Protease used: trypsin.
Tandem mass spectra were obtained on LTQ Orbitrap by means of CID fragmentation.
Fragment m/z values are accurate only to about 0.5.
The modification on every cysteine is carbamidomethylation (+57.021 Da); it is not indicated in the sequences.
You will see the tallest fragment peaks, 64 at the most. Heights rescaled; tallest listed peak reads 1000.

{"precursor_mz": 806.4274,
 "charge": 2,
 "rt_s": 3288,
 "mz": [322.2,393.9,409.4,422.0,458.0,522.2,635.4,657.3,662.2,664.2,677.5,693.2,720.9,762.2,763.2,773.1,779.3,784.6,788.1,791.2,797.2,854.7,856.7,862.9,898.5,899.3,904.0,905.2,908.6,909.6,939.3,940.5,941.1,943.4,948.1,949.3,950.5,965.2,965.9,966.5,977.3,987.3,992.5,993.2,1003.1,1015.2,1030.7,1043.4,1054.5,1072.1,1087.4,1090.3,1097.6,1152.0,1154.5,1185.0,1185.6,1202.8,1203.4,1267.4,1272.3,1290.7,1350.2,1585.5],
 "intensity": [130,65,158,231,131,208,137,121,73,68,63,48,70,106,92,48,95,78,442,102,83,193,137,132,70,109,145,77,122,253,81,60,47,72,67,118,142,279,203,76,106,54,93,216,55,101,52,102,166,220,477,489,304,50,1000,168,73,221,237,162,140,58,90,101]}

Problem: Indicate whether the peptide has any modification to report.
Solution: The answer is no.

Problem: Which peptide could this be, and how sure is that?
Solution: GLSSLGFEDALLSFR
Estimated confidence: 99%
Other contenders: none in contention

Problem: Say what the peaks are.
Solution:
mz,ion
322.2,y_2
522.2,y_4
635.4,y_5
950.5,y_8
1097.6,y_9
1154.5,y_10
1267.4,y_11
458.0,b_5
662.2,b_7
791.2,b_8
977.3,b_10
1090.3,b_11
1203.4,b_12
1290.7,b_13
773.1,b_8-H2O
1185.6,b_12-H2O
797.2,prec-H2O²⁺